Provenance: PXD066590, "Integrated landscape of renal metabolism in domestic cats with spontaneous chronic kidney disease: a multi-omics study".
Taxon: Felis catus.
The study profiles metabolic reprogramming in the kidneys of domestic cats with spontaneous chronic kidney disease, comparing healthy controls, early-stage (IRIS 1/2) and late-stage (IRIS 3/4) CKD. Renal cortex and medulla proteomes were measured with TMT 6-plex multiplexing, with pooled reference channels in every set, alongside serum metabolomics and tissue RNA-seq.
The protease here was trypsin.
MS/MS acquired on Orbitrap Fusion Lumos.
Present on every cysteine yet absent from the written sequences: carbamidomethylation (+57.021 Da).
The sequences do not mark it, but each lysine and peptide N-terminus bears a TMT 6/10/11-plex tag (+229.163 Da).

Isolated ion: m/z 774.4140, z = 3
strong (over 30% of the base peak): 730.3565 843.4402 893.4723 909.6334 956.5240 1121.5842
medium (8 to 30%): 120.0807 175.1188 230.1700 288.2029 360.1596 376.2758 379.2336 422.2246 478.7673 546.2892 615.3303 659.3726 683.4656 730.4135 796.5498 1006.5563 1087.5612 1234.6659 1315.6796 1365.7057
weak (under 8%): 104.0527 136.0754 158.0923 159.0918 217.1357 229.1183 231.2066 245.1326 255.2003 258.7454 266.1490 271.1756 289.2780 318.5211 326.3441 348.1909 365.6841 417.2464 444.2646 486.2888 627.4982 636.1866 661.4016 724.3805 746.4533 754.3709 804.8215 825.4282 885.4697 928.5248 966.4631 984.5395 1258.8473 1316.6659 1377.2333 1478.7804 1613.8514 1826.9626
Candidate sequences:
1. GAGAEDLIMLDIYAIEELR: secure, 99%
Calculated mass: 2320.2187 Da
Precursor mass error: +0.6 ppm
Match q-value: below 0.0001
Protein's organism: Felis catus
Residues the ladder does not order: G1-A4
Ion assignments: immonium M = 104.0527, immonium Y = 136.0754, y1-NH3 = 158.0923, y1 = 175.1188, internal IM-CO = 217.1357, internal DL = 229.1183, intact tag = 230.1700, internal IM = 245.1326, y2-NH3 = 271.1756, y2 = 288.2029, internal IYA = 348.1909, internal MLD = 360.1596, y3 = 417.2464, b4 = 486.2888, y4 = 546.2892, b5 = 615.3303, y5 = 659.3726, b6 = 730.3565, y6 = 730.4135, b7-H2O = 825.4282, b7 = 843.4402, y7 = 893.4723, a8 = 928.5248, b8 = 956.5240, y8 = 1006.5563, b9 = 1087.5612, y9 = 1121.5842, y10 = 1234.6659, b11 = 1315.6796, y11 = 1365.7057, y12 = 1478.7804